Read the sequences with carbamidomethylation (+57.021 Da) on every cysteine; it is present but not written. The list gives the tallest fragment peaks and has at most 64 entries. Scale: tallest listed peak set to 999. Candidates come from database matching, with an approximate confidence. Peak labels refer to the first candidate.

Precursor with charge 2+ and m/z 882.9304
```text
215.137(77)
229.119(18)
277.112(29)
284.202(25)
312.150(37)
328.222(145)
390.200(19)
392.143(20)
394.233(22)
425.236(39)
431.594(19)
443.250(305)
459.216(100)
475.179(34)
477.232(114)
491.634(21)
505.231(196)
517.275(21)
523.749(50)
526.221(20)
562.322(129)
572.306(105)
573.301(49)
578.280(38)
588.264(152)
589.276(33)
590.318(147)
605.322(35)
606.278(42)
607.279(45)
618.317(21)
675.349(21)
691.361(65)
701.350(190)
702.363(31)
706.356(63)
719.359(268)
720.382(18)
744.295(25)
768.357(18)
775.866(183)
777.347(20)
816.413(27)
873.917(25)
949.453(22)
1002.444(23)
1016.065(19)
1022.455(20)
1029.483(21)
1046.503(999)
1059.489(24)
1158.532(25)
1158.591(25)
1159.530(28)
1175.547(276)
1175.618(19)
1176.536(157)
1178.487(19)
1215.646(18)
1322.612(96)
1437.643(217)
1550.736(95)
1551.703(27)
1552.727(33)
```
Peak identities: 605.322 y5; 706.356 y6; 949.453 y8; 1046.503 y9; 523.749 y9++; 1175.547 y10; 588.264 y10++; 1322.612 y11; 1437.643 y12; 1550.736 y13; 775.866 y13++; 215.137 b2; 328.222 b3; 443.250 b4; 590.318 b5; 719.359 b6; 816.413 b7; 1059.489 b9; 1029.483 y9-NH3; 1158.532 y10-NH3; 425.236 b4-H2O; 572.306 b5-H2O; 701.350 b6-H2O; 562.322 a5; 691.361 a6; 873.917 prec-H2O++; 229.119 internal ID; 392.143 internal DFE; 505.231 internal IDFE; 1159.530 y10-NH3 M+1
Candidate: TIIDFEPNETTDLEK [near certain]
Monoisotopic mass: 1763.8465 Da
Mass error: -0.2 ppm
Intensity explained: 77%
Cleavages seen: 8 of 14
Protein match: Probable helicase with zinc finger domain (HELZ, P42694)
Organism: Homo sapiens
Measured neutral mass: 1763.846 Da

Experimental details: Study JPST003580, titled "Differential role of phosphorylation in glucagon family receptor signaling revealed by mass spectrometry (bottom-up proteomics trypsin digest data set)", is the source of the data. Source species: Homo sapiens. Proteins were subjected to digestion with trypsin.